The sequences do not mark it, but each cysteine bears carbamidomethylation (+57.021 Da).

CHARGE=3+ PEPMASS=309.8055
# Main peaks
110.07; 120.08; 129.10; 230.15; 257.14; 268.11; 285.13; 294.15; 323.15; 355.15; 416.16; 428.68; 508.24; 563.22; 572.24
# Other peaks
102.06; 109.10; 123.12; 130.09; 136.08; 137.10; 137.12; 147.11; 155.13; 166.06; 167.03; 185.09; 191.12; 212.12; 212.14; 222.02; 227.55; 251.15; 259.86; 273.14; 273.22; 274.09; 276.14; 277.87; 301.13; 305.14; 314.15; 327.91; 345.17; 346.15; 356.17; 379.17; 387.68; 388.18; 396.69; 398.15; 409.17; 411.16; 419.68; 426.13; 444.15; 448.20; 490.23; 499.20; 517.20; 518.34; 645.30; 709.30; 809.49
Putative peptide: AFHYDM(ox)K (99%)
Monoisotopic mass: 926.3956 Da; Share of listed intensity explained: 82%; Backbone bonds with an ion: 6 of 6; From protein: Pantetheinase (VNN1, O95497); Position in protein: 287-293; Organism: Homo sapiens; Observed mass: 926.395 Da; Stretches of unproven order: none
Fragment ions:
- 285.13: int. FH
- 294.15: y2
- 120.08: imm F
- 355.15: y5++
- 129.10: y1-H2O
- 572.24: y4
- 230.15: y2-CH4SO
- 110.07: imm H
- 508.24: y4-CH4SO
- 428.68: y6++
- 563.22: int. FHYD
- 416.16: int. HYD
- 323.15: y5-CH4SO++
- 257.14: int. FH-CO
- 396.69: y6-CH4SO++
- 136.08: imm Y
- 147.11: y1
- 130.09: y1-NH3
- 191.12: a2
- 448.20: int. FHY
- 409.17: y3
- 301.13: int. HY
- 426.13: int. YDM(ox)
- 356.17: b3
- 645.30: y5-CH4SO
- 276.14: y2-H2O
- 345.17: y3-CH4SO
- 709.30: y5
- 273.14: int. HY-CO
- 419.68: y6-H2O++
- 346.15: y5-H2O++

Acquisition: The sample was taken from Homo sapiens. Digestion enzyme: trypsin. Spectra were acquired by HCD fragmentation.